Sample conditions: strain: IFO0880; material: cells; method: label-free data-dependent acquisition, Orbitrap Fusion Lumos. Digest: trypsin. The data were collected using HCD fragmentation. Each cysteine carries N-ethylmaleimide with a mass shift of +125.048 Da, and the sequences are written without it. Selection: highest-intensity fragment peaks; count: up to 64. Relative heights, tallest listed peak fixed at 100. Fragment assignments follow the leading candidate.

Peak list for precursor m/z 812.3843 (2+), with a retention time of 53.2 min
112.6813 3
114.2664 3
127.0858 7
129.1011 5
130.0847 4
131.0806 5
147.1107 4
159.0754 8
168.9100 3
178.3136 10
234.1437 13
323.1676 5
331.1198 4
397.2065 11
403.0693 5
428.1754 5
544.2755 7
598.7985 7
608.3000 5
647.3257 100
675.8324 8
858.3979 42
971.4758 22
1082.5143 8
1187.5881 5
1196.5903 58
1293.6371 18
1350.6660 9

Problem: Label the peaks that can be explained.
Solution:
* 129.1011 = y1-H2O+
* 130.0847 = y1-NH3+
* 131.0806 = a2+
* 147.1107 = y1+
* 159.0754 = b2+
* 234.1437 = y2+
* 323.1676 = internal-PPQ
* 331.1198 = b4+
* 397.2065 = y3+
* 428.1754 = b5+
* 544.2755 = y4+
* 598.7985 = y10++
* 647.3257 = y11++
* 675.8324 = y12++
* 858.3979 = y7+
* 971.4758 = y8+
* 1082.5143 = y9-NH3+
* 1196.5903 = y10+
* 1293.6371 = y11+
* 1350.6660 = y12+

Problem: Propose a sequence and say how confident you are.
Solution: SADGPPQLGQEFYSK
Estimated probability: 99%

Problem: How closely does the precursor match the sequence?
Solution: Compared with the calculated m/z (812.3861), the error amounts to -2.2 ppm.